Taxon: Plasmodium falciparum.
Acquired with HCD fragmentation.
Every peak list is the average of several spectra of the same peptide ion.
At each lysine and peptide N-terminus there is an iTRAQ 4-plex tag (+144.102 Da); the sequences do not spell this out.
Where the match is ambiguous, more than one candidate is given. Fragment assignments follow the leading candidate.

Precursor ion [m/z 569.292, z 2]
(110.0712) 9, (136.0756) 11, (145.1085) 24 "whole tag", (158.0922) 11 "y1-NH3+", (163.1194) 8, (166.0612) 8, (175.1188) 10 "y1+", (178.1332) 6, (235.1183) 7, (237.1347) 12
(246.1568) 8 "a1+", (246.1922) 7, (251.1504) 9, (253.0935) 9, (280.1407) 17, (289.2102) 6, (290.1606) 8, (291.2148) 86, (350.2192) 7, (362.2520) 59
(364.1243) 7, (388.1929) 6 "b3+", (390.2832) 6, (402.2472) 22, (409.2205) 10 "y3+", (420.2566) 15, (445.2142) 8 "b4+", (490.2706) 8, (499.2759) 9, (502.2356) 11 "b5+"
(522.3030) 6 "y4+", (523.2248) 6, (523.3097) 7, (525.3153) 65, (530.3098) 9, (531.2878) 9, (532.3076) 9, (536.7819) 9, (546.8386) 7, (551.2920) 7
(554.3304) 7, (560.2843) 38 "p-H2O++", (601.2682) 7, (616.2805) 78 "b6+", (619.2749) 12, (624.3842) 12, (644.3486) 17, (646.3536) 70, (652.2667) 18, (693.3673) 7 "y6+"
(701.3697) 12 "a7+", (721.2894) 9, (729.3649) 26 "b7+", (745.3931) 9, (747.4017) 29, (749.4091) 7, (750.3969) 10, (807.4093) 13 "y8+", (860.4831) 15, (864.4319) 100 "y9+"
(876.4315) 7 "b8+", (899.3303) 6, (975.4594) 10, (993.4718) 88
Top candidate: EGGGGNIFSR
Chance of being right: 0.99
Elemental formula: C45[13C]3H76N15[15N]O16
Backbone bonds with an ion: 9 of 9
Residues the ladder does not order: none